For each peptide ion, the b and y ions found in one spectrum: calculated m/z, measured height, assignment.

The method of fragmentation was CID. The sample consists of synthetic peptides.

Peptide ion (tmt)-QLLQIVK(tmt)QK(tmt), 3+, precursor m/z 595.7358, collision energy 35
[
714.489   100 y8++
358.229   37 b1
471.313   33 b2
657.947   33 y7++
705.466   32 b8++
712.456   32 b4
504.334   28 y2
376.276   24 y1
431.300   24 y3++
480.834   22 y4++
641.437   22 b7++
861.592   22 y3
825.540   20 b5
584.397   19 b3
601.405   19 y6++
537.376   16 y5++
960.661   15 y4
924.608   14 b6
1073.745   6 y5
188.642   3 y1++
1201.803   3 y6
]

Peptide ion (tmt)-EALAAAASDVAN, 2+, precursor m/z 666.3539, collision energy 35
[
756.445   100 b6
827.482   92 b7
685.408   67 b5
1029.541   58 b9
1128.610   58 b10
505.225   42 y5
576.262   42 y6
614.371   33 b4
914.514   33 b8
543.334   25 b3
647.299   25 y7
718.337   17 y8
789.374   17 y9
204.098   8 y2
418.193   8 y4
1199.647   8 b11
]

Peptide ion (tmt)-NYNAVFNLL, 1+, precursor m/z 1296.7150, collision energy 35
[
1165.620   100 b8
791.425   64 b5
1052.536   62 b7
938.493   43 b6
692.357   37 b4
621.319   26 b3
507.276   6 b2
790.446   3 y7
]

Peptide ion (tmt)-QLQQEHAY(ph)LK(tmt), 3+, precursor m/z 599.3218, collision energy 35
[
497.269   100 b6++
803.427   63 y4
856.473   59 b5
376.276   56 y1
489.360   53 y2
654.303   53 b8++
532.788   52 b7++
470.746   46 y5++
732.389   39 y3
471.313   38 b2
727.430   19 b4
719.868   16 y9++
402.217   12 y4++
358.229   11 b1
710.845   10 b9++
993.531   8 b6
535.268   7 y6++
940.485   5 y5
663.326   4 y8++
366.698   3 y3++
]

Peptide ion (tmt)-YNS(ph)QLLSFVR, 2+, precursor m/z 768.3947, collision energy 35
[
674.275   100 b3
508.288   34 y4
862.515   34 y7
1028.502   22 b6
1029.513   17 y8
621.372   16 y5
915.417   12 b5
393.234   9 b1
507.276   9 b2
734.456   9 y6
421.256   8 y3
1361.670   7 b9
1143.556   3 y9
274.187   2 y2
802.333   2 b4
]